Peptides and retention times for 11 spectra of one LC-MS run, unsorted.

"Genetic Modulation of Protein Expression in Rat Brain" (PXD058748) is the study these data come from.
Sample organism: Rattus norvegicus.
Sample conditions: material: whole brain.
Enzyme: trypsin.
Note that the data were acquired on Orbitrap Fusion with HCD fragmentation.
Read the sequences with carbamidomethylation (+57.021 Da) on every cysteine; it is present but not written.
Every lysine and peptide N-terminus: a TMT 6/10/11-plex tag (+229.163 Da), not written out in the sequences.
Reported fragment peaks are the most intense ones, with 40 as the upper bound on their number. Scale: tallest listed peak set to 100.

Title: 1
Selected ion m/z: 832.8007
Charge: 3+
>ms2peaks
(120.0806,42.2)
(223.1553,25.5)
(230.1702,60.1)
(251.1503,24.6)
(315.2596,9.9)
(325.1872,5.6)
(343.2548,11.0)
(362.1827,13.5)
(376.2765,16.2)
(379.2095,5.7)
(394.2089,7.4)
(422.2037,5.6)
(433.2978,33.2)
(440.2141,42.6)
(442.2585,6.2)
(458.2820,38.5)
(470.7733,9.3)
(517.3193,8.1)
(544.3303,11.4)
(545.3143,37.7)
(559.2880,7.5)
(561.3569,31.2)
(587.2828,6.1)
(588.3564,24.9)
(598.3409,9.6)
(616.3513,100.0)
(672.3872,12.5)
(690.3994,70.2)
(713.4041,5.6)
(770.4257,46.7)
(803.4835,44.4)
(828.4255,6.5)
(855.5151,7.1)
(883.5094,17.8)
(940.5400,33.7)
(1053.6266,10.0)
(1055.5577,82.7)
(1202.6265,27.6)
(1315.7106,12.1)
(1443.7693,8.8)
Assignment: IDSAPGLGDFLQLHIEQGK
Reliability: 0.99
Peak annotations: 616.3513: b4; 1055.5577: b9; 690.3994: y4; 230.1702: cleaved tag; 770.4257: b6; 803.4835: y5; 440.2141: int. PGLGD; 120.0806: Imm-F; 458.2820: b2; 545.3143: b3; 940.5400: b8; 433.2978: y2; 561.3569: y3; 1202.6265: b10; 223.1553: int. LH-CO; 588.3564: a4; 251.1503: int. LH; 883.5094: b7; 376.2765: y1; 672.3872: y4-H2O; 1315.7106: b11; 544.3303: y3-NH3; 343.2548: b1; 1053.6266: y7; 315.2596: a1; 598.3409: b4-H2O; 470.7733: y6++; 1443.7693: b12; 517.3193: a3; 855.5151: a7; 587.2828: int. PGLGDF; 379.2095: int. QLH; 713.4041: b5; 325.1872: int. PGLG
Elution time: 54.7 minutes

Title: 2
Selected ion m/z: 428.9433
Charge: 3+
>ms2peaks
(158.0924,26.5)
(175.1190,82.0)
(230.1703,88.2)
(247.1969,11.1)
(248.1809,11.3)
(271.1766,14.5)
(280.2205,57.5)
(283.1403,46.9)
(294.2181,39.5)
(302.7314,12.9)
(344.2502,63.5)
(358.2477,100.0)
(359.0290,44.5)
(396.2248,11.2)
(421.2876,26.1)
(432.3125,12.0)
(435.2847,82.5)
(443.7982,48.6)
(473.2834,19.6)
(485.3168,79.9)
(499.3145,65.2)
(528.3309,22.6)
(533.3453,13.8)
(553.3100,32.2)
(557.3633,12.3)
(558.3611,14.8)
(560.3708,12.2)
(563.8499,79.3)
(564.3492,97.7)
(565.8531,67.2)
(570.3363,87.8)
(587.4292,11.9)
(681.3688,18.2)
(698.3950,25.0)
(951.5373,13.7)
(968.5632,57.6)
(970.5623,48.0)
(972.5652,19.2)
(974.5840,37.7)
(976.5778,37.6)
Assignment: KQPGQLR
Reliability: 0.99
Peak annotations: 358.2477: b2++; 230.1703: cleaved tag; 570.3363: y5; 435.2847: b4++; 175.1190: y1; 499.3145: b5++; 283.1403: int. QPG; 294.2181: b1++; 553.3100: y5-NH3; 158.0924: y1-NH3; 698.3950: y6; 473.2834: y4; 681.3688: y6-NH3; 271.1766: y2-NH3; 587.4292: b1; 396.2248: int. PGQL
Elution time: 11.8 minutes

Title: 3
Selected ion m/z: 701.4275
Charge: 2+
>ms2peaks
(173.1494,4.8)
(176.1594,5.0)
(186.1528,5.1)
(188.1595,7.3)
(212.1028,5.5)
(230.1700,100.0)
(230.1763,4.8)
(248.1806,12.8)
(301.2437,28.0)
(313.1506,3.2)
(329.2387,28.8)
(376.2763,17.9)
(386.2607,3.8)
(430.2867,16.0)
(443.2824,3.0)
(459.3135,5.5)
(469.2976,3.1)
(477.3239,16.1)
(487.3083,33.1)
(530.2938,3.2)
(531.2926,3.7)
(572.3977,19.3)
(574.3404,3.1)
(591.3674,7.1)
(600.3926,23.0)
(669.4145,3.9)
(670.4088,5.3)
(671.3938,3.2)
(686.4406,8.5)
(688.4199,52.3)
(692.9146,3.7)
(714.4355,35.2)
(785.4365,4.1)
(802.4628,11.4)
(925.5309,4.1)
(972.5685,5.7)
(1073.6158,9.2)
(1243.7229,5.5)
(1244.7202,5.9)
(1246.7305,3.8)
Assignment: VTGLNPNTK
Reliability: 0.99
Peak annotations: 230.1700: cleaved tag; 688.4199: y4; 714.4355: b5; 487.3083: b3; 329.2387: b1; 301.2437: a1; 600.3926: b4; 572.3977: a4; 376.2763: y1; 477.3239: y2; 430.2867: b2; 802.4628: y5; 1073.6158: y8; 686.4406: a5; 591.3674: y3; 972.5685: y7; 459.3135: a3; 212.1028: int. NP; 670.4088: y4-H2O; 925.5309: b7; 785.4365: y5-NH3; 692.9146: parent-NH3++; 313.1506: int. PNT; 671.3938: y4-NH3; 469.2976: b3-H2O; 574.3404: y3-NH3
Elution time: 24.0 minutes

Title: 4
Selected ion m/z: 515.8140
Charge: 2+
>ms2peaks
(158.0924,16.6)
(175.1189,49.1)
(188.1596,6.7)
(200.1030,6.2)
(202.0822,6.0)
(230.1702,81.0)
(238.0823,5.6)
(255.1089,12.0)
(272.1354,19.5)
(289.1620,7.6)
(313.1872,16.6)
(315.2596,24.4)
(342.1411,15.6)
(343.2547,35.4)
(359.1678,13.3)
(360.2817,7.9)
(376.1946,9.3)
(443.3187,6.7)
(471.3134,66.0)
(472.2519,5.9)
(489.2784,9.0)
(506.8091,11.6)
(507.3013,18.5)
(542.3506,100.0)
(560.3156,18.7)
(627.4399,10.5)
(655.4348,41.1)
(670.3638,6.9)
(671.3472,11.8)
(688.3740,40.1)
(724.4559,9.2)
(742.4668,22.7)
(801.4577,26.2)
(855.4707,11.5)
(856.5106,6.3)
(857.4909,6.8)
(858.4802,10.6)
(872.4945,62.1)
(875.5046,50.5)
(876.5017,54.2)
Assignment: LQALSNR
Reliability: 0.99
Peak annotations: 542.3506: b3; 230.1702: cleaved tag; 471.3134: b2; 175.1189: y1; 655.4348: b4; 688.3740: y6; 343.2547: b1; 315.2596: a1; 742.4668: b5; 272.1354: y2-NH3; 560.3156: y5; 507.3013: parent-NH3++; 158.0924: y1-NH3; 313.1872: int. QAL; 359.1678: y3-NH3; 671.3472: y6-NH3; 506.8091: parent-H2O++; 627.4399: a4; 376.1946: y3; 724.4559: b5-H2O; 489.2784: y4; 289.1620: y2; 670.3638: y6-H2O; 443.3187: a2; 856.5106: b6; 200.1030: int. QA; 202.0822: int. SN; 472.2519: y4-NH3
Elution time: 21.4 minutes

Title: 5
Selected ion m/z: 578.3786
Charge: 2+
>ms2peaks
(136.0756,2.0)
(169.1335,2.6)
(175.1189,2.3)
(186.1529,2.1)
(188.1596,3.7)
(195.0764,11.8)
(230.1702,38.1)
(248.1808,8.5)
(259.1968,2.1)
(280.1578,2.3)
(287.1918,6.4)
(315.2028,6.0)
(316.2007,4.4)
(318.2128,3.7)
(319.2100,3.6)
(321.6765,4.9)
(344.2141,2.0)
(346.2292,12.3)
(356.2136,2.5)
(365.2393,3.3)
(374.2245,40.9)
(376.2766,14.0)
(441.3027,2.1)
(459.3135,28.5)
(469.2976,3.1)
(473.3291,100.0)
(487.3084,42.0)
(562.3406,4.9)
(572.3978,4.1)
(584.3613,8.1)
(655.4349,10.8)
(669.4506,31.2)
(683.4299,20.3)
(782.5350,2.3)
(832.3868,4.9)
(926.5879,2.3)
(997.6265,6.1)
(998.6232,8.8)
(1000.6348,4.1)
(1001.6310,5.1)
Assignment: GSIPVPK
Reliability: 0.99
Peak annotations: 473.3291: y2; 487.3084: b3; 374.2245: b2; 230.1702: cleaved tag; 669.4506: y4; 459.3135: a3; 683.4299: b5; 376.2766: y1; 346.2292: a2; 655.4349: a5; 584.3613: b4; 287.1918: b1; 572.3978: y3; 469.2976: b3-H2O; 356.2136: b2-H2O; 782.5350: y5; 259.1968: a1
Elution time: 25.7 minutes

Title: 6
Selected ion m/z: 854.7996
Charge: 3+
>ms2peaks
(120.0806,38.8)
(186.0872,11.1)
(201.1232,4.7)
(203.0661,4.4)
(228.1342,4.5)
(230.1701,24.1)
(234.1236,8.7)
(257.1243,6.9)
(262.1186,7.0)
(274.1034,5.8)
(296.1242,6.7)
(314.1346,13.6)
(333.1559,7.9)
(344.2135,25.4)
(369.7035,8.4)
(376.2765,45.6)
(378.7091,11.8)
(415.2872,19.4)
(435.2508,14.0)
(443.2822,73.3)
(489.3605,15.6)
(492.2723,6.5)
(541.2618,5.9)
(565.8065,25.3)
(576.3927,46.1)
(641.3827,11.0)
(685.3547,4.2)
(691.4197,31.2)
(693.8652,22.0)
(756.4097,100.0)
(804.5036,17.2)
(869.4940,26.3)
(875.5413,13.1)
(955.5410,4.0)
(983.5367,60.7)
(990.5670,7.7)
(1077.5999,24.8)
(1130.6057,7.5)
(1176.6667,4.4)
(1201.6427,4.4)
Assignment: NVPTDINFANAVSDALDSLK
Reliability: 0.99
Peak annotations: 756.4097: b5; 443.2822: b2; 983.5367: b7; 576.3927: y3; 376.2765: y1; 120.0806: Imm-F; 691.4197: y4; 869.4940: b6; 344.2135: b1; 1077.5999: y8; 230.1701: cleaved tag; 415.2872: a2; 804.5036: y5; 489.3605: y2; 314.1346: int. PTD; 875.5413: y6; 186.0872: int. AN; 641.3827: b4; 234.1236: int. NF-CO; 333.1559: int. NFA; 990.5670: y7; 1130.6057: b8; 262.1186: int. NF; 257.1243: int. ANA; 296.1242: int. PTD-H2O; 541.2618: int. PTDIN; 274.1034: int. SDA; 201.1232: int. SL; 228.1342: int. IN; 1176.6667: y9; 1201.6427: b9; 203.0661: int. SD; 955.5410: a7
Elution time: 64.5 minutes

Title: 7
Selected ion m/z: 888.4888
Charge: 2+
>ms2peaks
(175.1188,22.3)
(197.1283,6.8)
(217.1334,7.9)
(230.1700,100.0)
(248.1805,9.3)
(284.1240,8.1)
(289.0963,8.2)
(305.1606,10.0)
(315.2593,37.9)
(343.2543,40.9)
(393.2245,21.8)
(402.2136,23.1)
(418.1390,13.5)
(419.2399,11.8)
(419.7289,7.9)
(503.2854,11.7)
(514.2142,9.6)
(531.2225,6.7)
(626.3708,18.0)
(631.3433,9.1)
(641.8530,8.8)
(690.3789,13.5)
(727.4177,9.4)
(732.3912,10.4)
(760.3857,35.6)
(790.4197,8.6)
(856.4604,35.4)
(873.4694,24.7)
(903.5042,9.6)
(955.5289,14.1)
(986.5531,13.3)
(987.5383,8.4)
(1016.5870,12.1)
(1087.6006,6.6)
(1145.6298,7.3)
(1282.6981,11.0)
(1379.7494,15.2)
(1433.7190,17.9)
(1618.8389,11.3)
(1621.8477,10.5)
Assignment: ICQEIITAAQPFR
Reliability: 0.99
Peak annotations: 230.1700: cleaved tag; 343.2543: b1; 315.2593: a1; 760.3857: b4; 873.4694: b5; 402.2136: y3-NH3; 175.1188: y1; 1433.7190: y12; 418.1390: int. CQE; 986.5531: b6; 1016.5870: y9; 419.2399: y3; 503.2854: b2; 732.3912: a4; 305.1606: y2-NH3; 903.5042: y8; 631.3433: b3; 790.4197: y7; 289.0963: int. CQ; 1145.6298: y10; 531.2225: int. CQEI; 1087.6006: b7
Elution time: 48.3 minutes

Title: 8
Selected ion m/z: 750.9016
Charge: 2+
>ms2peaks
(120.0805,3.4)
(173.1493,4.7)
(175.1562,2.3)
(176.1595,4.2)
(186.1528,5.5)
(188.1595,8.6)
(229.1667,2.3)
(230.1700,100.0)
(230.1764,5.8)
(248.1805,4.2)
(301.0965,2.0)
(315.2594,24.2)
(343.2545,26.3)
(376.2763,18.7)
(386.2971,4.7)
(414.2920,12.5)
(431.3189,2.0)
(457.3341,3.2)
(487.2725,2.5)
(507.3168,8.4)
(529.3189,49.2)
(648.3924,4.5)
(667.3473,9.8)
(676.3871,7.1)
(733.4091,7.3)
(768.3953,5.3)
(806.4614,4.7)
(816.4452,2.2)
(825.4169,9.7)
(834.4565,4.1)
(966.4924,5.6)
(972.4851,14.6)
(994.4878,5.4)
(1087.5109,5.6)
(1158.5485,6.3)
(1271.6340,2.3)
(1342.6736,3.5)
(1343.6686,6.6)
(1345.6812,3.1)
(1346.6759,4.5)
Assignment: LADFGTCMK
Reliability: 0.99
Peak annotations: 230.1700: cleaved tag; 529.3189: b3; 343.2545: b1; 315.2594: a1; 376.2763: y1; 972.4851: y6; 414.2920: b2; 667.3473: y3; 825.4169: y5; 507.3168: y2; 733.4091: b5; 676.3871: b4; 1158.5485: y8; 1087.5109: y7; 966.4924: a7; 994.4878: b7; 768.3953: y4; 386.2971: a2; 806.4614: a6; 648.3924: a4; 834.4565: b6; 120.0805: Imm-F; 816.4452: b6-H2O
Elution time: 38.8 minutes

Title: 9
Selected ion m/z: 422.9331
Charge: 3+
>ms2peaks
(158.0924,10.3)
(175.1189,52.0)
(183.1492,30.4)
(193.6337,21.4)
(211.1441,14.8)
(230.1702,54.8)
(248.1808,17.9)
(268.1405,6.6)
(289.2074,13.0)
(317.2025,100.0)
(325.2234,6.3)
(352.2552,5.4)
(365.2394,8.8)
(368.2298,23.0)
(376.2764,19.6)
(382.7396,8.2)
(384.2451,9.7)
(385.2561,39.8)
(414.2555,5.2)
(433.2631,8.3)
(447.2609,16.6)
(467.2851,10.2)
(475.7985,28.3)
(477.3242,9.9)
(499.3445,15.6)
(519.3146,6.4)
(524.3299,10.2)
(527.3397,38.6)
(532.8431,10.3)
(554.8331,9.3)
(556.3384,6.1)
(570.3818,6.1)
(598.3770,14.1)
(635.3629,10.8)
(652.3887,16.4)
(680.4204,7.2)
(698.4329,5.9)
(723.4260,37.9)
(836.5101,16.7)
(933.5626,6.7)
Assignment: SPLAQRPLR
Reliability: 0.99
Peak annotations: 317.2025: b1; 230.1702: cleaved tag; 175.1189: y1; 385.2561: y3; 527.3397: b3; 723.4260: y6-NH3; 183.1492: int. PL-CO; 475.7985: y8++; 368.2298: y3-NH3; 836.5101: y7-NH3; 652.3887: y5-NH3; 499.3445: a3; 211.1441: int. PL; 598.3770: b4; 289.2074: a1; 158.0924: y1-NH3; 467.2851: y8-NH3++; 524.3299: y4-NH3; 433.2631: b6-NH3++; 933.5626: y8-NH3; 570.3818: a4; 414.2555: b2
Elution time: 16.3 minutes

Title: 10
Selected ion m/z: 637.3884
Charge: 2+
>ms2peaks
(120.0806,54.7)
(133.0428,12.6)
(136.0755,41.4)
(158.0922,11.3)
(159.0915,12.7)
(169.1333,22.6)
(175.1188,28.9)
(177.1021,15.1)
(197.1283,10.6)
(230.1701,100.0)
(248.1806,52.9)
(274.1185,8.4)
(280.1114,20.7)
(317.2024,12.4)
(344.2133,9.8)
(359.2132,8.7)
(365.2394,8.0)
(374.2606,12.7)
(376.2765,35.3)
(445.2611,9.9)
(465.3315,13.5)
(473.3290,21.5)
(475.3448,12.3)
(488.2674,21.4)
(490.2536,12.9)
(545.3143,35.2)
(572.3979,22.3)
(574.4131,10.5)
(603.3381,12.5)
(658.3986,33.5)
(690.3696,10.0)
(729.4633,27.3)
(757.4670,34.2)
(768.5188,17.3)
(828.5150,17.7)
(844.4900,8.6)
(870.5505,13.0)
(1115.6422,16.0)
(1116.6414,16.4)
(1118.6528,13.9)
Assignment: SIDLVLAASR
Reliability: 0.99
Peak annotations: 230.1701: cleaved tag; 545.3143: b3; 757.4670: b5; 658.3986: b4; 175.1188: y1; 729.4633: y7; 870.5505: b6; 317.2024: b1; 158.0922: y1-NH3; 844.4900: y8; 365.2394: y7++
Elution time: 40.4 minutes

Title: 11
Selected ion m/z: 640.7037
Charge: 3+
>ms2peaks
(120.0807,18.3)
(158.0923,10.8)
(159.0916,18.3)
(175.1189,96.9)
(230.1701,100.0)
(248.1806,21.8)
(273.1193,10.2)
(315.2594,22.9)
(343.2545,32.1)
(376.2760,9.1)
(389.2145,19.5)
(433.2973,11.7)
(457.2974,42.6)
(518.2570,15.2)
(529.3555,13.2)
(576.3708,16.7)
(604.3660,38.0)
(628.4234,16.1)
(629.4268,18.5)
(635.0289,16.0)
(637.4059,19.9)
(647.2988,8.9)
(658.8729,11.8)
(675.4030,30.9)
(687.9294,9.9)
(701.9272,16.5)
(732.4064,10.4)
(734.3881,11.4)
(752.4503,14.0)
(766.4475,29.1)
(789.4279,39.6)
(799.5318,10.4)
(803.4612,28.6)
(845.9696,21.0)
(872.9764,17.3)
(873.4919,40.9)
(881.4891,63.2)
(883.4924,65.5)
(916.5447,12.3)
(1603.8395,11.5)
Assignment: LNFAQLKEEVDR
Reliability: 0.99
Peak annotations: 230.1701: cleaved tag; 175.1189: y1; 457.2974: b2; 873.4919: b11++; 789.4279: y11++; 604.3660: b3; 343.2545: b1; 675.4030: b4; 766.4475: b9++; 803.4612: b5; 315.2594: a1; 637.4059: b7++; 389.2145: y3; 120.0807: Imm-F; 576.3708: a3; 701.9272: b8++; 635.0289: parent-NH3+++; 518.2570: y4; 916.5447: b6; 658.8729: y9++; 158.0923: y1-NH3; 732.4064: y10++; 273.1193: y2-NH3; 647.2988: y5
Elution time: 45.9 minutes